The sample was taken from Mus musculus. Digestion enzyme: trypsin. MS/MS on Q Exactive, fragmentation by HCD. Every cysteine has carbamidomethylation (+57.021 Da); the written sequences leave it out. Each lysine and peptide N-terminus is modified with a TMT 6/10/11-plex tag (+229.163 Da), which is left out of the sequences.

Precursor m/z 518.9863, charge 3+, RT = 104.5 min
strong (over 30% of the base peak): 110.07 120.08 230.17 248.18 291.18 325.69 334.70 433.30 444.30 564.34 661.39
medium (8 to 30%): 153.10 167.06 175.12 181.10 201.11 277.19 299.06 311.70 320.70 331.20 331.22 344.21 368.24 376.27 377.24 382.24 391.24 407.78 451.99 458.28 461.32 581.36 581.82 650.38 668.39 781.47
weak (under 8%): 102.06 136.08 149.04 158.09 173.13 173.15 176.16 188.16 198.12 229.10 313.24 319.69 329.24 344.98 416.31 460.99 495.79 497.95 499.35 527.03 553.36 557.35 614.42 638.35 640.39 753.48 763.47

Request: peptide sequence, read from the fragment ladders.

The precursor at m/z 518.9863 with charge 3+ has a neutral mass of 1553.937 Da.

y ladder, starting at 19.018 for water plus a proton, read from the C-terminus:
y1 376.27: +357.25 = K(+229.16)
y2 433.30: +57.03 = G
y3 564.34: +131.04 = M
y4 661.39: +97.05 = P
MH+ - last y ion: 893.55 = an unassigned stretch

Beginning at a proton (1.007), read the b ions from the N-terminus:
b1 331.22: +330.21 = T with the terminal +229.16
b2 444.30: +113.08 = L/I
b3 581.36: +137.06 = H
b4 668.39: +87.03 = S
b5 781.47: +113.08 = L/I

From b 781.47, y 661.39 and the neutral mass: 113.09 = L/I

TIHSLIPMGK matches; calculated mass 1553.937 Da. These steps cannot tell L from I.

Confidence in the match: 0.99
Fragment assignments: 376.27 = y1; 433.30 = y2; 564.34 = y3; 661.39 = y4; 331.20 = y4²⁺; 331.22 = b1; 444.30 = b2; 581.36 = b3; 291.18 = b3²⁺; 668.39 = b4; 334.70 = b4²⁺; 781.47 = b5; 391.24 = b5²⁺; 650.38 = b4-H2O; 325.69 = b4-H2O²⁺; 763.47 = b5-H2O; 382.24 = b5-H2O²⁺; 416.31 = a2; 553.36 = a3; 640.39 = a4; 753.48 = a5; 201.11 = int(PM-CO); 229.10 = int(PM); 110.07 = imm. H; 230.17 = intact tag